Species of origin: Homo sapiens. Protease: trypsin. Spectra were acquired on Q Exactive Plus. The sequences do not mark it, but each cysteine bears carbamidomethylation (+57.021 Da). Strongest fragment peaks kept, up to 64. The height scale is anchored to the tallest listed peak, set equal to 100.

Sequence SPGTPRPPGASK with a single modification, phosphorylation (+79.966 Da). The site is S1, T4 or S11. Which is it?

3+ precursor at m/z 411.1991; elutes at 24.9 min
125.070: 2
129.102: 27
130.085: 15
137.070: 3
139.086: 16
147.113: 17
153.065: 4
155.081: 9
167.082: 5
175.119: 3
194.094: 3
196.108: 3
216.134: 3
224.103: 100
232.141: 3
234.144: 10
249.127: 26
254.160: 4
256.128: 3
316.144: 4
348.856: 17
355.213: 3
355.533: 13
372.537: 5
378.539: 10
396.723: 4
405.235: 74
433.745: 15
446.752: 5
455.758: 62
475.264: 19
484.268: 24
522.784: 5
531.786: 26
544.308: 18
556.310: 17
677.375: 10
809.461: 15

The peptide is S(+79.97)PGTPRPPGASK, with the modification on S1. Agreement with y9²⁺ at 455.758 and y10²⁺ at 484.268 is found for S1 but not for T4. y8²⁺ at 405.235, y9²⁺ at 455.758 and y10²⁺ at 484.268 can be matched with the modification on S1, but not with it on S11.

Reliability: very high
Fragment matches:
y1-H2O	129.10
y1-NH3	130.09
y1	147.11
internal PG	155.08
b2-H3PO4	167.08
y2-H2O	216.13
b3-H3PO4	224.10
y2	234.14
internal PR	254.16
internal PGT	256.13
y11³⁺	355.53
prec-H3PO4³⁺	378.54
y8-NH3²⁺	396.72
y8²⁺	405.24
y9-H2O²⁺	446.75
y9²⁺	455.76
y10-H2O²⁺	475.26
y10²⁺	484.27
y6	556.31
y8	809.46